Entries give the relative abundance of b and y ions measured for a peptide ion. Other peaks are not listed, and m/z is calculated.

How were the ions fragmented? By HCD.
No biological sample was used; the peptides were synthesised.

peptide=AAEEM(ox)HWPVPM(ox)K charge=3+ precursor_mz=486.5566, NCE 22
```
  picco 143.081: 29 b2
  picco 272.124: 3 b3
  picco 294.165: 3 y5(2+)
  picco 387.204: 2 y6(2+)
  picco 391.201: 24 y3
  picco 401.167: 1 b4
  picco 436.174: 6 b7(2+)
  picco 455.734: 2 y7(2+)
  picco 484.700: 2 b8(2+)
  picco 490.269: 2 y4
  picco 529.252: 7 y8(2+)
  picco 534.234: 2 b9(2+)
  picco 587.322: 20 y5
  picco 593.773: 20 y9(2+)
  picco 658.294: 100 y10(2+)
  picco 685.261: 3 b6
  picco 693.813: 34 y11(2+)
  picco 773.401: 2 y6
  picco 871.340: 1 b7
```

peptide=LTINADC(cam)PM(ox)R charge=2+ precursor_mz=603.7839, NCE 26
```
  picco 175.119: 5 y1
  picco 215.139: 43 b2
  picco 322.154: 1 y2
  picco 328.223: 2 b3
  picco 419.207: 23 y3
  picco 440.176: 10 y7(2+)
  picco 442.266: 7 b4
  picco 496.718: 43 y8(2+)
  picco 513.303: 7 b5
  picco 547.242: 9 y9(2+)
  picco 579.238: 33 y4
  picco 628.330: 4 b6
  picco 694.265: 49 y5
  picco 765.302: 51 y6
  picco 788.361: 2 b7
  picco 879.345: 100 y7
  picco 992.429: 45 y8
  picco 1032.449: 1 b9
  picco 1093.476: 9 y9
```

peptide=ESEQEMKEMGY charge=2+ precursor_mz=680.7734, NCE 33
```
  picco 182.081: 100 y1
  picco 217.082: 20 b2
  picco 239.103: 95 y2
  picco 346.124: 6 b3
  picco 370.143: 14 y3
  picco 474.183: 11 b4
  picco 508.215: 1 y8(2+)
  picco 603.226: 11 b5
  picco 627.281: 45 y5
  picco 734.266: 5 b6
  picco 758.321: 35 y6
  picco 862.361: 5 b7
  picco 887.364: 18 y7
  picco 991.404: 16 b8
  picco 1015.422: 5 y8
  picco 1122.444: 5 b9
  picco 1144.465: 3 y9
  picco 1179.466: 3 b10
```